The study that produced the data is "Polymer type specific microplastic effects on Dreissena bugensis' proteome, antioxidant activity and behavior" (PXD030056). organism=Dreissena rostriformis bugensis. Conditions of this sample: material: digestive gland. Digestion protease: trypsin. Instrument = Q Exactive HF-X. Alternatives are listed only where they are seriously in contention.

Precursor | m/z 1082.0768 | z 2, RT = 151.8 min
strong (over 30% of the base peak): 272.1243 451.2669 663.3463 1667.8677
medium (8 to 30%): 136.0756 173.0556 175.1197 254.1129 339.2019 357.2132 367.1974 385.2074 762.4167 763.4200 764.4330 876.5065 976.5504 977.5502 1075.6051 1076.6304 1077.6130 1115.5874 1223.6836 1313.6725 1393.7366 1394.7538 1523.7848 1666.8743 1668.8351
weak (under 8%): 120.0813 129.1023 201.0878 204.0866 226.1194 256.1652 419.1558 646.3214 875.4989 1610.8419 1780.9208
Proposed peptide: EAALIGSQGNFVTLVPDLYR (confident)
Mods: none; Elemental formula: C98H155N25O30; Share of listed intensity explained: 56%; Protein match: Dienelactone hydrolase domain-containing protein (DPMN_183205, A0A9D4DHS5); Residues: 63-82; Order not fixed by the main ion series: E1-A2, I5-Q8, G9-F11, P16-D17, L18-Y19
Fragment matches: y1 (175.12); y3 (451.27); y5 (663.35); y6 (762.42); y7 (875.50); y8 (976.55); y9 (1075.61); y12 (1393.74); b2 (201.09); b3 (272.12); b4 (385.21); y5-NH3 (646.32); b3-H2O (254.11); b4-H2O (367.20); a4 (357.21); int(AAL) (256.17); imm. F (120.08); imm. Y (136.08)